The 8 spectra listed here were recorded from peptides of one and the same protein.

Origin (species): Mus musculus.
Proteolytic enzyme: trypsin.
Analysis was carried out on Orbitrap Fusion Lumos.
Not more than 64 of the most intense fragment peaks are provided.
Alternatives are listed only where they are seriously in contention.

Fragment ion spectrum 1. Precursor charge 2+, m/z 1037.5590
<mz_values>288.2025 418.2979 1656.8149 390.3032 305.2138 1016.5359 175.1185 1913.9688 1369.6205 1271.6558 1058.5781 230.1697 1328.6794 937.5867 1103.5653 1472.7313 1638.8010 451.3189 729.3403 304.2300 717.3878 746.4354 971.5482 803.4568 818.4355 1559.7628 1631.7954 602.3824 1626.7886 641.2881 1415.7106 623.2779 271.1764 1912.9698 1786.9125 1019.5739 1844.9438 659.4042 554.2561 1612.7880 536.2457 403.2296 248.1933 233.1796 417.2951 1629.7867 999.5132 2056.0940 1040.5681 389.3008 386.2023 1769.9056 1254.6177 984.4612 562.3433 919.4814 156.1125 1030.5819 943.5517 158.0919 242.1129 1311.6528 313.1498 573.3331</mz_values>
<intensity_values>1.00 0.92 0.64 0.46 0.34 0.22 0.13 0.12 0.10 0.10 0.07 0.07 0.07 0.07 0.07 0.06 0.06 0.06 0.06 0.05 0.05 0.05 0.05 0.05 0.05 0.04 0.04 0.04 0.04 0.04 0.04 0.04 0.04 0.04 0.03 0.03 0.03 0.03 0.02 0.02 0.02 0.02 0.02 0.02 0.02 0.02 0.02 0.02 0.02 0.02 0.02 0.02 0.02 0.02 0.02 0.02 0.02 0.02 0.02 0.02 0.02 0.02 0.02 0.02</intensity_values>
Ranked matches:
- (tmtpro)-LPSGSGPASPTTGSAVDIR, probability 0.99
Annotated peaks: y1 at 175.1185, y2 at 288.2025, y3 at 403.2296, y5 at 573.3331, y7 at 717.3878, y8 at 818.4355, y9 at 919.4814, y10 at 1016.5359, y11 at 1103.5653, y13 at 1271.6558, y14 at 1328.6794, y15 at 1415.7106, y16 at 1472.7313, y17 at 1559.7628, y18 at 1656.8149, b1 at 418.2979, b3 at 602.3824, b4 at 659.4042, b5 at 746.4354, b6 at 803.4568, b8 at 971.5482, b9 at 1058.5781, b17 at 1786.9125, y1-NH3 at 158.0919, y2-NH3 at 271.1764, y3-NH3 at 386.2023, y10-NH3 at 999.5132, y14-NH3 at 1311.6528, y18-H2O at 1638.8010, b9-H2O at 1040.5681, a1 at 390.3032, a8 at 943.5517, a9 at 1030.5819, int(PSG) at 242.1129, int(SGPA) at 313.1498, cleaved tag at 305.2138

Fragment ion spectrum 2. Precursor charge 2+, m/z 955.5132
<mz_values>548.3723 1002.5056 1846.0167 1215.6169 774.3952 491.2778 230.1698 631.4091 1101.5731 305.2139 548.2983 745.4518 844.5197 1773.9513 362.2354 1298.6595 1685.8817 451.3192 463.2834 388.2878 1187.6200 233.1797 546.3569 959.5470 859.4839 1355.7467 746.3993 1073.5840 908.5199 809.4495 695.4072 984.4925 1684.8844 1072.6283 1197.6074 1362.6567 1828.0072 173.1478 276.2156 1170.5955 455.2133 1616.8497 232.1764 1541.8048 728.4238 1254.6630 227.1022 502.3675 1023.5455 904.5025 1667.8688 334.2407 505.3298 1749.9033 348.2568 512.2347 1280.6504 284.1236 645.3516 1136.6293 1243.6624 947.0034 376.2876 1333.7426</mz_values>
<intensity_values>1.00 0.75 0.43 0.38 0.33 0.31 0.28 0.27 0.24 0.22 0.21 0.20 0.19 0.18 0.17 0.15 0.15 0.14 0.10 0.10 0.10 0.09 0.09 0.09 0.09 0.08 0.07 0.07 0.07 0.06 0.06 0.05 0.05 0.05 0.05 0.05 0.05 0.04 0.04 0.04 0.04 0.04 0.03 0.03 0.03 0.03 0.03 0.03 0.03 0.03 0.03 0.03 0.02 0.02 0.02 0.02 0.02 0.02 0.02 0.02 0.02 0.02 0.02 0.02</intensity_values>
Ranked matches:
- (tmtpro)-GEGPELDVNM(ox)PK(tmtpro), probability 0.99
Annotated peaks: y1 at 451.3192, y2 at 548.3723, y3 at 695.4072, y4 at 809.4495, y5 at 908.5199, y6 at 1023.5455, y7 at 1136.6293, b1 at 362.2354, b2 at 491.2778, b3 at 548.2983, b4 at 645.3516, b5 at 774.3952, b7 at 1002.5056, b8 at 1101.5731, b9 at 1215.6169, b10 at 1362.6567, y3-CH4SO at 631.4091, y4-CH4SO at 745.4518, y5-CH4SO at 844.5197, y6-CH4SO at 959.5470, y7-CH4SO at 1072.6283, y10-CH4SO at 1355.7467, b7-H2O at 984.4925, b9-H2O at 1197.6074, b10-CH4SO at 1298.6595, a1 at 334.2407, a2 at 463.2834, a5 at 746.3993, a8 at 1073.5840, a9 at 1187.6200, precursor-NH3 2+ at 947.0034, int(PE) at 227.1022, int(EGP) at 284.1236, int(PELD) at 455.2133, cleaved tag at 305.2139

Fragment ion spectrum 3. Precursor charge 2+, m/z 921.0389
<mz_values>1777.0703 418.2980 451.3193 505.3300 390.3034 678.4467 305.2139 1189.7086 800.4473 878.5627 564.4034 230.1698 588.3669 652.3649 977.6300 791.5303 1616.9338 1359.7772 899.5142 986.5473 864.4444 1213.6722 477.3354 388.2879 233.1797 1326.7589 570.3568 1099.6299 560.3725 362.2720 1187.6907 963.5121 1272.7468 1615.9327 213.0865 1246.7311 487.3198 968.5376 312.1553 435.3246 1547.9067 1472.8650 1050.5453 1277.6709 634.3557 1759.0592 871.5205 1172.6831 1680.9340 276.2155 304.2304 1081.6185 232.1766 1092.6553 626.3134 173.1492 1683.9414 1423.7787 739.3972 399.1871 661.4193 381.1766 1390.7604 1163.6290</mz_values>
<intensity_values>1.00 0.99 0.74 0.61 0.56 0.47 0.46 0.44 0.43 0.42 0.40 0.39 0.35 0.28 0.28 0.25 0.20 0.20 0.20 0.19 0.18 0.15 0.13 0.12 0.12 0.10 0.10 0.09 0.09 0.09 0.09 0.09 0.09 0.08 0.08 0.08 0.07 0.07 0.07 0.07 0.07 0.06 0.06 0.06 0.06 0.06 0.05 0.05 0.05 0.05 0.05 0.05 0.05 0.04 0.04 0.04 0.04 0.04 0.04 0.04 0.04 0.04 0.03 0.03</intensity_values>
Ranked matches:
- (tmtpro)-ISM(ox)PDVSLNLK(tmtpro), probability 0.99
Annotated peaks: y1 at 451.3193, y2 at 564.4034, y3 at 678.4467, y4 at 791.5303, y5 at 878.5627, y6 at 977.6300, y7 at 1092.6553, y8 at 1189.7086, y10 at 1423.7787, b1 at 418.2980, b2 at 505.3300, b3 at 652.3649, b5 at 864.4444, b6 at 963.5121, b7 at 1050.5453, b8 at 1163.6290, b9 at 1277.6709, b10 at 1390.7604, y3-NH3 at 661.4193, y8-NH3 at 1172.6831, y9-CH4SO at 1272.7468, y10-CH4SO at 1359.7772, b2-H2O at 487.3198, b3-CH4SO at 588.3669, b3-H2O at 634.3557, b5-CH4SO at 800.4473, b6-CH4SO at 899.5142, b7-CH4SO at 986.5473, b8-CH4SO at 1099.6299, b9-CH4SO at 1213.6722, b10-CH4SO at 1326.7589, a1 at 390.3034, a2 at 477.3354, int(PD) at 213.0865, int(PDV) at 312.1553, int(PDVS) at 399.1871, int(PDVSLN) at 626.3134, cleaved tag at 305.2139

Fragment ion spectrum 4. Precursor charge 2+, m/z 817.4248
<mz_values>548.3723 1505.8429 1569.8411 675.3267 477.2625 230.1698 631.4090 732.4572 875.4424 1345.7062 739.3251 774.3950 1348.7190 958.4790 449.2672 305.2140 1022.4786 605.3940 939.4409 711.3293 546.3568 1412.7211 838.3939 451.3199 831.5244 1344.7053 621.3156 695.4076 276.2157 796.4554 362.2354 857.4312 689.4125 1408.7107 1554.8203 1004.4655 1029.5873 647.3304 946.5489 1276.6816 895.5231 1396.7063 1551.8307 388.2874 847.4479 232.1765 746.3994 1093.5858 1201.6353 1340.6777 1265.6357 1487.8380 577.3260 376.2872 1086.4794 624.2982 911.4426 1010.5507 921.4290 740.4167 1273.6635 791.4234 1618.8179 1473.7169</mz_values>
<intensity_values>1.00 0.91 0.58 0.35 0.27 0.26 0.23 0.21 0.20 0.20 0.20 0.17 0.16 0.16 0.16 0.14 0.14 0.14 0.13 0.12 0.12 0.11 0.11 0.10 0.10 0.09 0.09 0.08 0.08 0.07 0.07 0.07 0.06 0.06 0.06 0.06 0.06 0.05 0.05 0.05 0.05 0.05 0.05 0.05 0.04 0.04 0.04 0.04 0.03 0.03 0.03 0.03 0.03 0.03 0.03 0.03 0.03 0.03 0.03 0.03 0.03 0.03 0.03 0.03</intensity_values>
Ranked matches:
- (tmtpro)-GDM(ox)DVTM(ox)PK(tmtpro), probability 0.99
Annotated peaks: y1 at 451.3199, y2 at 548.3723, y3 at 695.4076, y4 at 796.4554, y5 at 895.5231, y6 at 1010.5507, b1 at 362.2354, b2 at 477.2625, b3 at 624.2982, b4 at 739.3251, b5 at 838.3939, b6 at 939.4409, b7 at 1086.4794, y3-CH4SO at 631.4090, y4-CH4SO at 732.4572, y5-CH4SO at 831.5244, y6-CH4SO at 946.5489, y7-CH4SO at 1093.5858, b4-CH4SO at 675.3267, b5-CH4SO at 774.3950, b6-CH4SO at 875.4424, b6-H2O at 921.4290, b7-CH4SO at 1022.4786, a2 at 449.2672, a4 at 711.3293, a6 at 911.4426, cleaved tag at 305.2140

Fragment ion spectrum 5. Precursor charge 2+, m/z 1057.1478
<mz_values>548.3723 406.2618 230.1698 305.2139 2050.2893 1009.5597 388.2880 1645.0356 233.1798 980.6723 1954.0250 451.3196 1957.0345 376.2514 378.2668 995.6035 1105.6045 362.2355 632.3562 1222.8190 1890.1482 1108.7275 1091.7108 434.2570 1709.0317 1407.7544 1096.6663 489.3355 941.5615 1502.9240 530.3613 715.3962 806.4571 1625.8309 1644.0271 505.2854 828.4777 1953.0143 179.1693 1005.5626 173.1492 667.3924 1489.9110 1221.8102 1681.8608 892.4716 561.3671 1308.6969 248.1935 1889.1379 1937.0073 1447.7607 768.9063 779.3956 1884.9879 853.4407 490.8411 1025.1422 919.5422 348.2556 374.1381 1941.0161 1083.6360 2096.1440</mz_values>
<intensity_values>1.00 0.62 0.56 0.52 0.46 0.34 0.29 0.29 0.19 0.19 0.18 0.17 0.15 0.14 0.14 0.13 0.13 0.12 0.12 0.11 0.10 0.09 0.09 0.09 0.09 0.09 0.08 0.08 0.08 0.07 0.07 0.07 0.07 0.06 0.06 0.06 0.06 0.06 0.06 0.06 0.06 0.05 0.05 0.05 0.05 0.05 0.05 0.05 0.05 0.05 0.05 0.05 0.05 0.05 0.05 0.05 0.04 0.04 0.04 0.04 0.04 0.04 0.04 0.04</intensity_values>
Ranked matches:
- (tmtpro)-TPEM(ox)IIQK(tmtpro)PK(tmtpro), probability 0.99
Annotated peaks: y1 at 451.3196, y2 at 548.3723, y3 at 980.6723, y4 at 1108.7275, y5 at 1221.8102, b1 at 406.2618, b3 at 632.3562, b4 at 779.3956, b5 at 892.4716, b6 at 1005.5626, y2-H2O at 530.3613, y4-NH3 at 1091.7108, y9-CH4SO at 1644.0271, b4-CH4SO at 715.3962, b5-CH4SO at 828.4777, b6-CH4SO at 941.5615, a1 at 378.2668, precursor-CH4SO 2+ at 1025.1422, int(PEM(ox)) at 374.1381, cleaved tag at 305.2139

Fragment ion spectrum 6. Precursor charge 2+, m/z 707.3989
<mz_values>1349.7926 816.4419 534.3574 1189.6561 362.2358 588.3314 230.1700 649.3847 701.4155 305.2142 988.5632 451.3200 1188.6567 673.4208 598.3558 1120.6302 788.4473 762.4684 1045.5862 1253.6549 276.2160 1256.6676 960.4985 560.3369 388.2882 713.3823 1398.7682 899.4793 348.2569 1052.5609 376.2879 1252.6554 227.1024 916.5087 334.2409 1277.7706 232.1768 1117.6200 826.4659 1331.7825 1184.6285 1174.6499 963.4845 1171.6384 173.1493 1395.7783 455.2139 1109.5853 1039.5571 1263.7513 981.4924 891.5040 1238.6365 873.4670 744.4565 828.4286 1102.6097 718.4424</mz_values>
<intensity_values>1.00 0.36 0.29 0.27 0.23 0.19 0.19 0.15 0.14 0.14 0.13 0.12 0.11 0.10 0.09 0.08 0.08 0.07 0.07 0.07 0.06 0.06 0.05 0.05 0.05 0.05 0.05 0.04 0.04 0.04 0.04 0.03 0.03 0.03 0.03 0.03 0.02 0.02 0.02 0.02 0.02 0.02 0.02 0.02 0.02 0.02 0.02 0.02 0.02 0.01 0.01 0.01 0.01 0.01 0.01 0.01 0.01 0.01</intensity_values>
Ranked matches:
- (tmtpro)-GPEIDM(ox)K(tmtpro), probability 0.99
Annotated peaks: y1 at 451.3200, y2 at 598.3558, y3 at 713.3823, y4 at 826.4659, y6 at 1052.5609, b1 at 362.2358, b3 at 588.3314, b4 at 701.4155, b5 at 816.4419, b6 at 963.4845, y2-CH4SO at 534.3574, y3-CH4SO at 649.3847, y4-CH4SO at 762.4684, y6-CH4SO at 988.5632, b6-CH4SO at 899.4793, a1 at 334.2409, a3 at 560.3369, a4 at 673.4208, a5 at 788.4473, int(PEID) at 455.2139, cleaved tag at 305.2142

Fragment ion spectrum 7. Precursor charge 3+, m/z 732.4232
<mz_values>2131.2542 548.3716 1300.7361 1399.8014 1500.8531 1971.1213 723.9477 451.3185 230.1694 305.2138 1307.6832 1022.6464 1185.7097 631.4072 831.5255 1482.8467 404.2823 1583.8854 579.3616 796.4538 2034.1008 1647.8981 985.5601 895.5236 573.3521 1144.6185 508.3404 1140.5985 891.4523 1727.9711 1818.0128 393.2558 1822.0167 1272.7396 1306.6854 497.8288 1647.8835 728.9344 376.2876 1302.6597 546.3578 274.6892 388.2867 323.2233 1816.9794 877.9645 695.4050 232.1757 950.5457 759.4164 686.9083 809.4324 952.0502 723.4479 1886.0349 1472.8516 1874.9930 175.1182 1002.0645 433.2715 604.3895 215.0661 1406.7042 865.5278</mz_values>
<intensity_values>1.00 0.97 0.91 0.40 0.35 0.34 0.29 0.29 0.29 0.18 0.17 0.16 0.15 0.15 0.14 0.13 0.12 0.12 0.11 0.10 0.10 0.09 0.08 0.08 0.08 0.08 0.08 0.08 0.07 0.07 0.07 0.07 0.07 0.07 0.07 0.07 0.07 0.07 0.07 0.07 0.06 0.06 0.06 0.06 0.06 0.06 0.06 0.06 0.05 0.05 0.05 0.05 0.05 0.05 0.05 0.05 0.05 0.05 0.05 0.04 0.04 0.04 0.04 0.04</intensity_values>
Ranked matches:
- (tmtpro)-VK(tmtpro)GEYDVTM(ox)PK(tmtpro), probability 0.99
Annotated peaks: y1 at 451.3185, y2 at 548.3716, y2 2+ at 274.6892, y3 at 695.4050, y4 at 796.4538, y5 at 895.5236, y8 at 1302.6597, b1 at 404.2823, b4 at 1022.6464, b5 at 1185.7097, b6 at 1300.7361, b7 at 1399.8014, b8 at 1500.8531, b9 at 1647.8835, y3-CH4SO at 631.4072, y5-CH4SO at 831.5255, y10-CH4SO at 1727.9711, b8-H2O at 1482.8467, b9-CH4SO at 1583.8854, a1 at 376.2876, a6 at 1272.7396, a8 at 1472.8516, cleaved tag at 305.2138

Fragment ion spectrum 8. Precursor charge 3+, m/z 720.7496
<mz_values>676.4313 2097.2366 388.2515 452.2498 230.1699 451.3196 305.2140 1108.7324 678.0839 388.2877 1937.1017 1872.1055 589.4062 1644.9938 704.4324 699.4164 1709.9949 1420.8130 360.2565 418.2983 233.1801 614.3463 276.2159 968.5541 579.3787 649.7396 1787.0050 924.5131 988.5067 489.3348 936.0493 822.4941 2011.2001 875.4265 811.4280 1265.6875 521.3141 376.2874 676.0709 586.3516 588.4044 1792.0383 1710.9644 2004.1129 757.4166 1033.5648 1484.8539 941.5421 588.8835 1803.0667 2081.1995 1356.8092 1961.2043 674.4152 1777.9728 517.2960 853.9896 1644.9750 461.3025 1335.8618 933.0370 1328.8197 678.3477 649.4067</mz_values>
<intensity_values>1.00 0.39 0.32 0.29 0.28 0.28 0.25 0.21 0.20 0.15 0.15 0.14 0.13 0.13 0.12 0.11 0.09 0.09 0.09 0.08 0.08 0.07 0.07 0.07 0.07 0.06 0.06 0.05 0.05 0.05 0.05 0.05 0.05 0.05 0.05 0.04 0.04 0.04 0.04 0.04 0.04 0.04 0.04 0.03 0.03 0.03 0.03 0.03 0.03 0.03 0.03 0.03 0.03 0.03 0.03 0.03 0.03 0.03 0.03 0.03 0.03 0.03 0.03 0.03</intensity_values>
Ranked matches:
- (tmtpro)-M(ox)PEM(ox)NIK(tmtpro)PQK(tmtpro), probability 0.99
Annotated peaks: y1 at 451.3196, y2 at 579.3787, y3 at 676.4313, y4 at 1108.7324, y6 at 1335.8618, b1 at 452.2498, b3 at 678.3477, y9-CH4SO at 1644.9938, b3-CH4SO at 614.3463, b5-CH4SO at 875.4265, b6-CH4SO at 988.5067, b7-CH4SO at 1420.8130, precursor-CH4SO 3+ at 699.4164, int(PEM(ox)NIK(tmtpro)) at 1033.5648, cleaved tag at 305.2140

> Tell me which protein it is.
AHNAK nucleoprotein (Ahnak, E9Q616).